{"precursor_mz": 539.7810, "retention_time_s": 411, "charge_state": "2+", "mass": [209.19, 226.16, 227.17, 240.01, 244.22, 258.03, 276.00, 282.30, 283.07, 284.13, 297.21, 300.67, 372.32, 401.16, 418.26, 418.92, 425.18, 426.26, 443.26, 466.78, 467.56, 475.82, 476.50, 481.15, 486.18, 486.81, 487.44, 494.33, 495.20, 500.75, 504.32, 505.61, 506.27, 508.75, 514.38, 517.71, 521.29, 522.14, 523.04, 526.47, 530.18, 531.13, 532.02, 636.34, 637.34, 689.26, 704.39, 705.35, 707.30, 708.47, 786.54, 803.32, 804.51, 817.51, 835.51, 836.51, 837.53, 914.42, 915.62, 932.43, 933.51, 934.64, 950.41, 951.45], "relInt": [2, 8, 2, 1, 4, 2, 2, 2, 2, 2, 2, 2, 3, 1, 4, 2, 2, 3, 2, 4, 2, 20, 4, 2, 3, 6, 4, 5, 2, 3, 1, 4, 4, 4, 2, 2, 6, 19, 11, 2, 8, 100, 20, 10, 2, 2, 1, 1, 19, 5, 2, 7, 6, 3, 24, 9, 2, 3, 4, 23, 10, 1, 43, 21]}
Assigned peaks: y2 +EK 276.00, y5 +TC(cam)V 636.34, y6 +A 707.30, y7 +K 835.51, y7++ 418.26, y8 +D 950.41, y8++ 475.82, b2 +KD 244.22, b3 +K 372.32, b7 803.32, b8 +E 932.43, y2-H2O 258.03, y6-H2O 689.26, y7-H2O 817.51, b2-H2O 226.16, b4-H2O 425.18, b4-NH3 426.26, b8-H2O 914.42, parent-H2O++ 531.13, y5 M+1 637.34, y6 M+1 708.47, y7 M+1 836.51, b8 M+1 933.51, y8 M+1 951.45
Potential peptides:
1) KDKATC(cam)VEK: high
PTMs: carbamidomethylation on C6
Elemental formula: C44H79N13O16S
Calculated monoisotopic mass: 1077.5488 Da
Precursor error: -1.3 ppm
Intensity explained: 68%
Bonds covered: 6 of 8
Source protein: Serotransferrin (TF, Q29443)
Protein positions: 617-625
Taxon: Bos taurus

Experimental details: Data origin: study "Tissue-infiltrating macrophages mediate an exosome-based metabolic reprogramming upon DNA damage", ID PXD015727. The specimen is from Mus musculus. Sample conditions: run type: fraction series; material: bone marrow-derived macrophage conditioned medium; medium: serum-free medium; time: 24 hours culture; extract: SDS-PAGE gel slices, in-gel trypsin digest. Digest: trypsin. Run on LTQ Orbitrap. Fragment tolerance: 0.5 m/z.